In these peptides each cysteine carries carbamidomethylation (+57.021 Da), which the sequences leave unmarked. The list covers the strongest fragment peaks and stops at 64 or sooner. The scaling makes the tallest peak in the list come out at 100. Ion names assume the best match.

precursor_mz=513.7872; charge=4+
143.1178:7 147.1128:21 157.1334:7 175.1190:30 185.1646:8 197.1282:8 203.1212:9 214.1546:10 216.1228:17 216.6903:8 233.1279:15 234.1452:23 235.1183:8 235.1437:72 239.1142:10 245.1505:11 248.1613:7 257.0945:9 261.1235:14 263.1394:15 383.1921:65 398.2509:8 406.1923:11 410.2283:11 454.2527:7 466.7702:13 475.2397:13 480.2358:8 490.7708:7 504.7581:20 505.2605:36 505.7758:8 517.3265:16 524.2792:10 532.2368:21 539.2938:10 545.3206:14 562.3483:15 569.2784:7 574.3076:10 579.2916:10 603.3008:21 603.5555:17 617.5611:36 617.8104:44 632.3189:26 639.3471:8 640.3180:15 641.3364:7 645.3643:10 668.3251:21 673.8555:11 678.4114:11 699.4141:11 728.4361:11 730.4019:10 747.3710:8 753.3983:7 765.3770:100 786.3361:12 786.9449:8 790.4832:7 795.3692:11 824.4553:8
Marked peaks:
y1	175.1190
a2	214.1546
b11(3+)	410.2283
y7-H2O(2+)	454.2527
y3	475.2397
y4	574.3076
y11(2+)	673.8555
y12(2+)	730.4019
y13(2+)	786.9449
y6	824.4553
Putative peptide: LQTHLLGNIHTHLVHYR
Probability: 0.90
Calculated monoisotopic mass: 2051.1177 Da
Species: Mus musculus
Measured neutral mass: 2051.120 Da

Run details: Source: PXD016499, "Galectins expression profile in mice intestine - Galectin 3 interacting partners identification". Sample: Mus musculus. The sample: strain: C57BL/6; material: jejunum enterocytes. Protease used: trypsin. These are HCD spectra.